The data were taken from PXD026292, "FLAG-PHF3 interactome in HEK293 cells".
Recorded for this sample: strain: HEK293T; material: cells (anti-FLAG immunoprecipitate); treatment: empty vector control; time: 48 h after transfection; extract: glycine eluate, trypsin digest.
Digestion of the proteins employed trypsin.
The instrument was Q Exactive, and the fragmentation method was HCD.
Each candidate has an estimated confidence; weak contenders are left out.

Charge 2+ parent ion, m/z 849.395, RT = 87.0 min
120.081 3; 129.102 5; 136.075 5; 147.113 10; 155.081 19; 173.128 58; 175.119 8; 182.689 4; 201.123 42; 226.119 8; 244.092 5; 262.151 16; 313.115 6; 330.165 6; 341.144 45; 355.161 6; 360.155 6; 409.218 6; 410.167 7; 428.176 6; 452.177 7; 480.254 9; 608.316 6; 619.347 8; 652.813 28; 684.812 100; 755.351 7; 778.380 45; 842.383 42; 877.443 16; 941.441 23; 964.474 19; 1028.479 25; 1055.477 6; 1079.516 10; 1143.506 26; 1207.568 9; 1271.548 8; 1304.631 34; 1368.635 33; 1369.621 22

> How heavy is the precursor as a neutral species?
1696.775 Da, which is the difference m/z − 1.00728 multiplied by 2.

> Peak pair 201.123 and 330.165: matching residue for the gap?
The two peaks differ by 129.042; this matches glutamate (E), residue mass 129.043.

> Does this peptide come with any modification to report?
Yes. To be listed: oxidation on M11.

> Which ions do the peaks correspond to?
120.08 imm F, 155.08 int PG, 173.13 a2, 175.12 y1, 201.12 b2, 226.12 int PGA, 244.09 int GAD, 262.15 y2, 330.17 b3, 341.14 int PGAD, 355.16 int EPGA, 409.22 y3, 428.18 int PGADS, 480.25 y4, 608.32 y5, 652.81 y13-CH4SO 2+, 684.81 y13 2+, 755.35 y6, 778.38 y7-CH4SO, 842.38 y7, 941.44 y8, 1028.48 y9, 1079.52 y10-CH4SO, 1143.51 y10, 1207.57 y12-CH4SO

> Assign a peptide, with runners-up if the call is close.
SLEPGADSVSM[+15.9949]QAFSR
ID confidence: 0.99

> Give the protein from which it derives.
RNA-binding protein 10 (RBM10, P98175), residues 483 to 498.